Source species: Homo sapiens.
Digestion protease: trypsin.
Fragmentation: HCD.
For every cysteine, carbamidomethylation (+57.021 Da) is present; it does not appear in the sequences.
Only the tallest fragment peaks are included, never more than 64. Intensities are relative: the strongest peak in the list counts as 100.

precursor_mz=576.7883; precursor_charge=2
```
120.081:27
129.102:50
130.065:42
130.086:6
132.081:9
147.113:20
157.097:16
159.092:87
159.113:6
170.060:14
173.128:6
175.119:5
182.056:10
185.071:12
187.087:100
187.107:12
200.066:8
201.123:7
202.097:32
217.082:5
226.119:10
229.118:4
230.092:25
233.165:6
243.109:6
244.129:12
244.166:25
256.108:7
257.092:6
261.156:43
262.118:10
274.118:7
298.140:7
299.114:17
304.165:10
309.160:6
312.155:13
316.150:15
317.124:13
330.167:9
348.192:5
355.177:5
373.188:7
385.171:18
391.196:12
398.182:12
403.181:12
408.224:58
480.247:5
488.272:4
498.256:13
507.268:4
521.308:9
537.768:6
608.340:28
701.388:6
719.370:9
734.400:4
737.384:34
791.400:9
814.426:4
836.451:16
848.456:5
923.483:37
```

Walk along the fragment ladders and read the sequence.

Precursor m/z 576.7883, charge 2+, neutral mass 1151.562 Da.

From a start of water plus a proton (19.018), the y ions read from the C-terminal end:
y1 147.113: +128.095 = K
y2 261.156: +114.043 = N
y3 408.224: +147.068 = F
y4 521.308: +113.084 = L/I
y5 608.340: +87.032 = S
y6 737.384: +129.044 = E
y7 836.451: +99.067 = V
y8 923.483: +87.032 = S
What remains between the final y ion and the whole peptide (MH+)? 229.09 = perhaps D + N, or Q + T (order unknown)

Beginning at a proton (1.007), read the b ions from the N-terminus:
b ion 230.092: +229.085 = perhaps D + N (order unknown)
b ion 317.124: +87.032 = S

These steps get as far as {229.085}SVESLFNK, leaving the gaps open. L = Leu or Ile.

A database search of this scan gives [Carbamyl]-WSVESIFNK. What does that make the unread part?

229.085 Da is [Carbamyl]-W, whose residues add up to 229.085.
Calculated mass 1151.561 Da; observed 1151.562 Da.

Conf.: 0.99
Labelled peaks:
147.113,y_1
261.156,y_2
408.224,y_3
521.308,y_4
608.340,y_5
737.384,y_6
836.451,y_7
923.483,y_8
230.092,b_1
317.124,b_2
129.102,y_1-H2O
130.086,y_1-NH3
244.129,y_2-NH3
391.196,y_3-NH3
719.370,y_6-H2O
299.114,b_2-H2O
398.182,b_3-H2O
202.097,a_1
159.113,internal SV-CO
173.128,internal SI-CO
187.107,internal SV
201.123,internal SI
217.082,internal ES
229.118,internal VE
262.118,internal FN
298.140,internal SVE-H2O
312.155,internal ESI-H2O
316.150,internal SVE
330.167,internal ESI
348.192,internal SIF
403.181,internal SVES
120.081,Imm-F
159.092,Imm-W